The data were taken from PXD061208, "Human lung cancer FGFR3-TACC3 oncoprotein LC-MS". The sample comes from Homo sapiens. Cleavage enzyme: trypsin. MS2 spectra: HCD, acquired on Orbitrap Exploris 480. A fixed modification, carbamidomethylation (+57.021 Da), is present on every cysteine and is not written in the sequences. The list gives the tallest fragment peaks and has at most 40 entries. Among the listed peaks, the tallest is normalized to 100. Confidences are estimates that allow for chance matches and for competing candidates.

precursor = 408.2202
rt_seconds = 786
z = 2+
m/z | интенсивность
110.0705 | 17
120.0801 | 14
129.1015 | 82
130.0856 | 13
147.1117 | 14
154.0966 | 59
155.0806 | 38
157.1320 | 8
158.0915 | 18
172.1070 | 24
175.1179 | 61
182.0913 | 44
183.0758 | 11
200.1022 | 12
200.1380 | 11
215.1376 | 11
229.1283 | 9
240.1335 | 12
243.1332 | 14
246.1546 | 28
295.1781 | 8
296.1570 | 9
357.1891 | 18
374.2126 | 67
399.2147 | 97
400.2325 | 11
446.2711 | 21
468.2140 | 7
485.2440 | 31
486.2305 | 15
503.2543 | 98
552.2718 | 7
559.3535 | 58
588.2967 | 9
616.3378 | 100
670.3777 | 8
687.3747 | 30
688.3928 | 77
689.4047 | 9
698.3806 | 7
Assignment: QALEQAR
Match confidence: 99%
Next best: -
Elemental formula: C33H58N12O12
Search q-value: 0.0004
Source protein: Small ribosomal subunit protein mS26 (MRPS26, Q9BYN8)
Organism: Homo sapiens
Order taken from the database: none
Identified fragments: [(158.0915, "y1-NH3"), (172.1070, "a2"), (175.1179, "y1"), (182.0913, "b2-H2O"), (183.0758, "b2-NH3"), (200.1022, "b2"), (215.1376, "internal-LE-CO"), (229.1283, "y2-NH3"), (243.1332, "internal-LE"), (246.1546, "y2"), (295.1781, "b3-H2O"), (296.1570, "b3-NH3"), (357.1891, "y3-NH3"), (374.2126, "y3"), (399.2147, "precursor-H2O 2+"), (485.2440, "y4-H2O"), (486.2305, "y4-NH3"), (503.2543, "y4"), (552.2718, "b5-H2O"), (616.3378, "y5"), (687.3747, "y6")]